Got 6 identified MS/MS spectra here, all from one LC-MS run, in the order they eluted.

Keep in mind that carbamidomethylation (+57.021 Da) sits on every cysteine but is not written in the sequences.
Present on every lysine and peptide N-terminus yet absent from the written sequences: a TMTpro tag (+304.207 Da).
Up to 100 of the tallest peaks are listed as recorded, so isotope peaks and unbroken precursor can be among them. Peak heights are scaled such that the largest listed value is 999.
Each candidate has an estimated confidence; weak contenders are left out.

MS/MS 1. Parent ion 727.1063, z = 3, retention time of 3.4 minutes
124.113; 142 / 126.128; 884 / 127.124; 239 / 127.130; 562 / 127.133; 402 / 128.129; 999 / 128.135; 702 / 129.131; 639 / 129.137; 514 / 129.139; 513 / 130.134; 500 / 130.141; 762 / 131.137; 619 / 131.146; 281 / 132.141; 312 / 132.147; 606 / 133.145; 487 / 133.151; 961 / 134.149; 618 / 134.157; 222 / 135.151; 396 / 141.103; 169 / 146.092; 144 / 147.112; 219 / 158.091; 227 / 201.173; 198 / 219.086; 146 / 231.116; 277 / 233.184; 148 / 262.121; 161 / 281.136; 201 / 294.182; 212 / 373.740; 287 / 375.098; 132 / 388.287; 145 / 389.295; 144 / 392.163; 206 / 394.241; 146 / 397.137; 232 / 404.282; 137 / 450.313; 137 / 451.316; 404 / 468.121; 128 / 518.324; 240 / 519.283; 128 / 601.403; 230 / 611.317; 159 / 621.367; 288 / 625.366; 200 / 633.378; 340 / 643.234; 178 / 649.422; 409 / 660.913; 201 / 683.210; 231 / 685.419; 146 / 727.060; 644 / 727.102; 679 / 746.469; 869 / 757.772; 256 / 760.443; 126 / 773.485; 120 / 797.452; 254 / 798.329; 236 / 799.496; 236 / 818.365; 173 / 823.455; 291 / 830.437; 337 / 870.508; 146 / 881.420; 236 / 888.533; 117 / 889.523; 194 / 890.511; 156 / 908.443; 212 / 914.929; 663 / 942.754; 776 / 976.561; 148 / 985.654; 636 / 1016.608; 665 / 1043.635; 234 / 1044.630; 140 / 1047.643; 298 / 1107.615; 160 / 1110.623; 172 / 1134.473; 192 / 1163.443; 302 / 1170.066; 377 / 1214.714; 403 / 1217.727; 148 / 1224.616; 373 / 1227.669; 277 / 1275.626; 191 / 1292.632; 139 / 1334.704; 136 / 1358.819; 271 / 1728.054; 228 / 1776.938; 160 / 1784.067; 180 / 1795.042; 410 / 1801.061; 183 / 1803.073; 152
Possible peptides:
#1 VNM[Oxidation]PAKPAPPTK, probability 90%
Mods: oxidation on M3
Calculated monoisotopic mass: 2178.3016 Da
Precursor neutral mass: 2178.297 Da
Stretches of unproven order: M3-K6, P7-A8, P10-T11
Annotated peaks: 128.129 tag reporter, 133.151 tag reporter, 126.128 tag reporter, 746.469 y4, 130.141 tag reporter, 128.135 tag reporter, 727.102 parent 3+, 129.131 tag reporter, 131.137 tag reporter, 134.149 tag reporter, 132.147 tag reporter, 127.130 tag reporter, 129.137 tag reporter, 129.139 tag reporter, 130.134 tag reporter, 133.145 tag reporter, 649.422 y3, 451.316 y1, 127.133 tag reporter, 135.151 tag reporter, 633.378 b6 2+, 132.141 tag reporter, 373.740 y4 2+, 131.146 tag reporter, 518.324 b2, 127.124 tag reporter, 799.496 y5-H2O, 134.157 tag reporter, 404.282 b1

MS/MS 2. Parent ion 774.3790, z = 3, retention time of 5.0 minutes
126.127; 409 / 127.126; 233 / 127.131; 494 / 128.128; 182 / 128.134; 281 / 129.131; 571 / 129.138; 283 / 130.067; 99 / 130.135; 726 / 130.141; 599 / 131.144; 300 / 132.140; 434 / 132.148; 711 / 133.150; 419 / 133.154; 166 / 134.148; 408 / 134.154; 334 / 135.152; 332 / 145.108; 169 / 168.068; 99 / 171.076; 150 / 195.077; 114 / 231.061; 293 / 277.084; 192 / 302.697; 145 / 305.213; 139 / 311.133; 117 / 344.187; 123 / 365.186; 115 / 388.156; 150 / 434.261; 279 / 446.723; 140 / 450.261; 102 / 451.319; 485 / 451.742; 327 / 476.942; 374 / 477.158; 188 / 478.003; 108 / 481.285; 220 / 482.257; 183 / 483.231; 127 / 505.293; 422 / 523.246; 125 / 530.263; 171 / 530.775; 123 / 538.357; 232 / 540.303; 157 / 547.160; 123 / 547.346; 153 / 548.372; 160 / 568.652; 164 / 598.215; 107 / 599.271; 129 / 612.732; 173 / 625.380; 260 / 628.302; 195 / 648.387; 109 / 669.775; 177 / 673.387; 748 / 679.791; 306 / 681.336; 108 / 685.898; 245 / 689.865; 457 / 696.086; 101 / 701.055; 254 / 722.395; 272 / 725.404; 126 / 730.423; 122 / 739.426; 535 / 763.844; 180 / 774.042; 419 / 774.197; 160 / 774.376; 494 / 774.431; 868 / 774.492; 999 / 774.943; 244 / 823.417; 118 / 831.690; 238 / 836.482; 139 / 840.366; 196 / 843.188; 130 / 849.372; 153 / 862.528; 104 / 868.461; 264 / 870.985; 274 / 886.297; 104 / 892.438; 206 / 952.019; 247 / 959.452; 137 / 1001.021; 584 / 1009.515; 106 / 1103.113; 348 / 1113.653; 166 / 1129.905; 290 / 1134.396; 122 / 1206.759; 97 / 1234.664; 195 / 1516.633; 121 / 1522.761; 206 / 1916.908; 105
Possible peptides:
#1 EIEM[Oxidation]SVDDDDINSSK, probability 99%
Mods: oxidation on M4
Calculated monoisotopic mass: 2320.1237 Da
Precursor neutral mass: 2320.115 Da
Stretches of unproven order: E3-M4, S5-V6, D7-I11
Annotated peaks: 130.135 tag reporter, 132.148 tag reporter, 130.141 tag reporter, 129.131 tag reporter, 739.426 y4, 127.131 tag reporter, 774.376 parent 3+, 451.319 y1, 132.140 tag reporter, 133.150 tag reporter, 126.127 tag reporter, 134.148 tag reporter, 134.154 tag reporter, 135.152 tag reporter, 131.144 tag reporter, 129.138 tag reporter, 128.134 tag reporter, 434.261 b1, 722.395 y4-NH3, 625.380 y3, 127.126 tag reporter, 538.357 y2, 892.438 b5-H2O, 128.128 tag reporter, 133.154 tag reporter, 547.346 b2, 305.213 cleaved tag, 823.417 b4, 648.387 a3, 1009.515 b6

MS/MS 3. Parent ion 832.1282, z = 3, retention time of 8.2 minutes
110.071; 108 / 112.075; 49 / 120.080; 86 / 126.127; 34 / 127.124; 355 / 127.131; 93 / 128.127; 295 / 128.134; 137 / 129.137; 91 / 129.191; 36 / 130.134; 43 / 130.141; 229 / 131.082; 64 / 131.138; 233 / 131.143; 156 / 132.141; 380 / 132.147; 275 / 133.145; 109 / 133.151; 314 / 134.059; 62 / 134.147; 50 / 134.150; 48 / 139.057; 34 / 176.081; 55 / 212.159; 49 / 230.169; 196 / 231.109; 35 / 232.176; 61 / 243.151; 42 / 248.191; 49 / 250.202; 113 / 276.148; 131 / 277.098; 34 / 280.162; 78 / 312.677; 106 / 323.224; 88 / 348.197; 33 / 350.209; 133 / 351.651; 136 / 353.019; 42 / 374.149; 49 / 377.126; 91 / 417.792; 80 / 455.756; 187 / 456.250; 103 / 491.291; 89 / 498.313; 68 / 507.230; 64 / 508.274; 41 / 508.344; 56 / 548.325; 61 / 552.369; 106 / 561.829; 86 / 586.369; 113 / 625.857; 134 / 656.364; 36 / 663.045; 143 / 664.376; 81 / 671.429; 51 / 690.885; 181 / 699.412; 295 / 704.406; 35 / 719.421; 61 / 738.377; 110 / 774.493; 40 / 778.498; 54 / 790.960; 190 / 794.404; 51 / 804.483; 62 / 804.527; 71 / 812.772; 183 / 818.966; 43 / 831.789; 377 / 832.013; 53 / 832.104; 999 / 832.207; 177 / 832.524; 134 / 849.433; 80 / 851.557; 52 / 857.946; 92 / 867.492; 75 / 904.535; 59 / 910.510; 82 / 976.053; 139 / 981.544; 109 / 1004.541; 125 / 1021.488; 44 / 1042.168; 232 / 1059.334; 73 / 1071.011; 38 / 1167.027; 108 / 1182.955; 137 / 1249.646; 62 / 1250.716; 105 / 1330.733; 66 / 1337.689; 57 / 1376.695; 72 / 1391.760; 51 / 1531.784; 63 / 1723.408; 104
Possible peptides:
#1 LSGHPNIVQFCSAASIGK, probability 90%
Mods: only the fixed ones
Calculated monoisotopic mass: 2493.3659 Da
Precursor neutral mass: 2493.363 Da
Stretches of unproven order: L1-H4, P5-N6, I7-V8, F10-I16, G17-K18
Annotated peaks: 132.141 tag reporter, 127.124 tag reporter, 133.151 tag reporter, 128.127 tag reporter, 699.412 b4, 132.147 tag reporter, 131.138 tag reporter, 130.141 tag reporter, 455.756 b6 2+, 690.885 b10-NH3 2+, 131.143 tag reporter, 128.134 tag reporter, 625.857 b9 2+, 350.209 b4 2+, 133.145 tag reporter, 110.071 H immonium, 1250.716 b9, 127.131 tag reporter, 129.137 tag reporter, 120.080 F immonium, 561.829 b8 2+, 910.510 b6, 849.433 b13-H2O 2+, 508.344 y2, 134.147 tag reporter, 134.150 tag reporter, 130.134 tag reporter, 126.127 tag reporter

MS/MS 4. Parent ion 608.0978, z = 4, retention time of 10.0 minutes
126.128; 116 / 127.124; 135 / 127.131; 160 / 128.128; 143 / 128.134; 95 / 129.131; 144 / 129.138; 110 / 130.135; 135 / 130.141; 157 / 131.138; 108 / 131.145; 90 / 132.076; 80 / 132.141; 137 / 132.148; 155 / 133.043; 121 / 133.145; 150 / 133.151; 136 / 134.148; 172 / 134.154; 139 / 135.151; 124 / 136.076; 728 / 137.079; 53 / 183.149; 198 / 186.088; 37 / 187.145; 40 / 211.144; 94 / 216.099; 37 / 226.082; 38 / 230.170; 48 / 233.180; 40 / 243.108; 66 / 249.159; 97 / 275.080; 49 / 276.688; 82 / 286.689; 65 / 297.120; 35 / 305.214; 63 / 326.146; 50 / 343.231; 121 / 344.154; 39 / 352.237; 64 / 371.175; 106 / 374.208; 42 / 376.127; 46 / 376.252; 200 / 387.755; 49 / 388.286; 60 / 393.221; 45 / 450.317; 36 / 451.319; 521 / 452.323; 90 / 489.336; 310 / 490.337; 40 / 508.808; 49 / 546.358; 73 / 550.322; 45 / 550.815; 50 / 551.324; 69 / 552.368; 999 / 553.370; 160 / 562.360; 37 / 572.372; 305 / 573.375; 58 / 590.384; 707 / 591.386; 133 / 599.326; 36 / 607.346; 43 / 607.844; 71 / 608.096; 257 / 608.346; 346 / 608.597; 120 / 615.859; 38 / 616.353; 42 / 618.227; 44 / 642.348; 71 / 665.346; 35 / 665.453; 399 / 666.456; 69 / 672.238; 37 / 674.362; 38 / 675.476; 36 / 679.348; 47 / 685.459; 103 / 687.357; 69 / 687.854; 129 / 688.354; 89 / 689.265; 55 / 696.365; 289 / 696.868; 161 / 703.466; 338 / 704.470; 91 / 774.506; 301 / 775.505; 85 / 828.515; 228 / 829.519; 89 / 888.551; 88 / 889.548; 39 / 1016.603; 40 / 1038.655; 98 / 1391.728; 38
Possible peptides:
#1 AITIANQTNCPLYITK, probability 99%
Mods: only the fixed ones
Calculated monoisotopic mass: 2428.3645 Da
Precursor neutral mass: 2428.362 Da
Stretches of unproven order: T8-C10, P11-L12
Annotated peaks: 552.368 y2, 136.076 Y immonium, 590.384 b3, 451.319 y1, 665.453 y3, 608.346 parent 4+ M+1, 703.466 b4, 489.336 b2, 572.372 b3-H2O, 774.506 b5, 608.096 parent 4+, 828.515 y4, 376.252 b1, 183.149 int(PL-CO), 134.148 tag reporter, 553.370 y2 M+1, 127.131 tag reporter, 130.141 tag reporter, 132.148 tag reporter, 133.145 tag reporter, 129.131 tag reporter, 128.128 tag reporter, 134.154 tag reporter, 132.141 tag reporter, 133.151 tag reporter, 130.135 tag reporter, 127.124 tag reporter, 591.386 b3 M+1, 135.151 tag reporter, 133.043 C(cam) immonium, 608.597 parent 4+ M+2, 126.128 tag reporter, 129.138 tag reporter, 131.138 tag reporter, 371.175 int(CPL), 685.459 b4-H2O, 1038.655 y6, 128.134 tag reporter, 211.144 int(PL), 704.470 b4 M+1, 131.145 tag reporter, 452.323 y1 M+1, 829.519 y4 M+1, 888.551 b6, 775.505 b5 M+1, 276.688 y2 2+, 666.456 y3 M+1, 243.108 int(NQ), 305.214 cleaved tag, 573.375 b3-H2O M+1, 137.079 Y immonium M+1, 326.146 int(NQT-H2O), 275.080 int(NC), 376.127 int(TNC), 374.208 int(PLY), 490.337 b2 M+1, 1016.603 b7, 889.548 b6 M+1, 344.154 int(NQT), 1391.728 b10, 216.099 int(TN), 186.088 int(AN), 675.476 a4

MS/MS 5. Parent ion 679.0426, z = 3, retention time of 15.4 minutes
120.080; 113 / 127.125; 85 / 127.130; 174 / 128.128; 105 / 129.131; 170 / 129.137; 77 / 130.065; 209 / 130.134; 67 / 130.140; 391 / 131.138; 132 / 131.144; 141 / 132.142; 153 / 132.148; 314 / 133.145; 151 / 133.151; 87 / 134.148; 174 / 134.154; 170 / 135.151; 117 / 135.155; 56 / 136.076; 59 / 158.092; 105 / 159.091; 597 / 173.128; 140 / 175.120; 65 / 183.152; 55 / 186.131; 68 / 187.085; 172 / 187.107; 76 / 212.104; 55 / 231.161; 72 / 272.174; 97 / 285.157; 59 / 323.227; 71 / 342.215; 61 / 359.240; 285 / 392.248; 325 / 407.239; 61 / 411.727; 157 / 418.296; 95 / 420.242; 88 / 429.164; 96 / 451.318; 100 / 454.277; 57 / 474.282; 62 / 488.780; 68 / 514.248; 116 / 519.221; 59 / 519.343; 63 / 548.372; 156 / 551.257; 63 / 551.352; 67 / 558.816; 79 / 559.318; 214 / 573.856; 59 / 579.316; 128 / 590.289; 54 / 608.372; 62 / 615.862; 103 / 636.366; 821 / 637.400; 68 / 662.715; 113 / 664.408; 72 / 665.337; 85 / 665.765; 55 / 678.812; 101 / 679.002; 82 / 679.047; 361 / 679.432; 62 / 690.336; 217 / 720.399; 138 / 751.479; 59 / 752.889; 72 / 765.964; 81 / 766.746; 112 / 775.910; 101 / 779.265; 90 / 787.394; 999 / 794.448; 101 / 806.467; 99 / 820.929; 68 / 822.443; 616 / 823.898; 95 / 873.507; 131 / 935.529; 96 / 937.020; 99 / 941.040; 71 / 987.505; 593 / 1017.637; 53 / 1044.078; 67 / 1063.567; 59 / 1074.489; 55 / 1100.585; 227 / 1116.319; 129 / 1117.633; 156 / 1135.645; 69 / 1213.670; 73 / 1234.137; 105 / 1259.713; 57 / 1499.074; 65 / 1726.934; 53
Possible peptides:
#1 SPFWILSIPSEDIAR, probability 99%
Mods: only the fixed ones
Calculated monoisotopic mass: 2034.1111 Da
Precursor neutral mass: 2034.106 Da
Stretches of unproven order: P2-F3, S10-D12, I13-A14
Annotated peaks: 787.394 y7, 636.366 b3, 822.443 b4, 159.091 W immonium, 987.505 y9, 130.140 tag reporter, 679.047 parent 3+, 392.248 b1, 132.148 tag reporter, 359.240 y3, 1100.585 y10, 690.336 y6, 127.130 tag reporter, 134.148 tag reporter, 134.154 tag reporter, 129.131 tag reporter, 1117.633 b7-H2O, 132.142 tag reporter, 133.145 tag reporter, 131.144 tag reporter, 131.138 tag reporter, 135.151 tag reporter, 120.080 F immonium, 158.092 y1-NH3, 128.128 tag reporter, 794.448 a4, 935.529 b5, 133.151 tag reporter, 127.125 tag reporter, 129.137 tag reporter, 1213.670 y11, 1135.645 b7, 130.134 tag reporter, 175.120 y1, 608.372 a3, 342.215 y3-NH3, 135.155 tag reporter

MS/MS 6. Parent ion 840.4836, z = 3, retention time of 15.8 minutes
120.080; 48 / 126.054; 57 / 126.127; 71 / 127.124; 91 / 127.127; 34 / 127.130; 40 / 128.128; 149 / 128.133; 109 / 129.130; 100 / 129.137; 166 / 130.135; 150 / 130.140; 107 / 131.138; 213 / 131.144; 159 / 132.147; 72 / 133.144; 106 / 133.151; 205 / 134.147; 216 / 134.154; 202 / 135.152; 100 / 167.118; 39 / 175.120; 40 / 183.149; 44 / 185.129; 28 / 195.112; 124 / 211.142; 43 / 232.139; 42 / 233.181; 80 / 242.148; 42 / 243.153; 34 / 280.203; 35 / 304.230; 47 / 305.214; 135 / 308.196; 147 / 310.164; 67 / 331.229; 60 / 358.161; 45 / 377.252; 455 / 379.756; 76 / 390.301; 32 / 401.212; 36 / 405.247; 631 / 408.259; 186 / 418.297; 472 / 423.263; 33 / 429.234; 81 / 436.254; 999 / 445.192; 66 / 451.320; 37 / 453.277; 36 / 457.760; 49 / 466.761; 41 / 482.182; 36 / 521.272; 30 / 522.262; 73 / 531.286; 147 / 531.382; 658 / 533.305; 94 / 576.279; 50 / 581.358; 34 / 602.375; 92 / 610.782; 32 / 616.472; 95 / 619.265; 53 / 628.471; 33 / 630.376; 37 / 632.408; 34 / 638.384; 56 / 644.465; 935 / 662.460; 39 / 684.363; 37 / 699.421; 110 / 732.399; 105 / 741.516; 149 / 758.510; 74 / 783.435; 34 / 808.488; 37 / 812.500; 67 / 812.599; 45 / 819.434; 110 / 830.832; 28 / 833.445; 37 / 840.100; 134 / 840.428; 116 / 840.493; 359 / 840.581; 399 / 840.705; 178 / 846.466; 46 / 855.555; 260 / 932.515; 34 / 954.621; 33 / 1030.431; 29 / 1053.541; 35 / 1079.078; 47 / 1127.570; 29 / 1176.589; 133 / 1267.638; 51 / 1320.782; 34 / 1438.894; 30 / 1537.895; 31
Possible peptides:
#1 GCPLSLEDLLYVPPPLK, probability 90%
Mods: only the fixed ones
Calculated monoisotopic mass: 2518.4366 Da
Precursor neutral mass: 2518.429 Da
Stretches of unproven order: G1-C2, P3-L4, E7-D8, L9-Y11, P15-L16
Annotated peaks: 855.555 y5, 134.147 tag reporter, 131.138 tag reporter, 133.151 tag reporter, 134.154 tag reporter, 129.137 tag reporter, 131.144 tag reporter, 130.135 tag reporter, 128.128 tag reporter, 305.214 cleaved tag, 1176.589 b8, 819.434 b5, 128.133 tag reporter, 130.140 tag reporter, 133.144 tag reporter, 732.399 b4, 129.130 tag reporter, 135.152 tag reporter, 127.124 tag reporter, 379.756 y4 2+, 758.510 y4, 522.262 b2, 132.147 tag reporter, 126.127 tag reporter, 331.229 y3 2+, 127.130 tag reporter, 451.320 y1, 127.127 tag reporter, 932.515 b6, 954.621 y6

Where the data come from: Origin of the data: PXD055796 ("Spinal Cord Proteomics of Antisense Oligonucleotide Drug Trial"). The sample was taken from Homo sapiens. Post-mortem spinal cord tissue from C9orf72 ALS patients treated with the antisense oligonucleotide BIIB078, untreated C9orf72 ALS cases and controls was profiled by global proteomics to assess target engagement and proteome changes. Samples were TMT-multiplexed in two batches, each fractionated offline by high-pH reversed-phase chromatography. The sample: run type: fraction series; material: spinal cord tissue; extract: high-pH reversed-phase peptide fraction; fraction: 25. enzyme=trypsin. Tandem mass spectra were obtained on Orbitrap Astral by means of HCD fragmentation.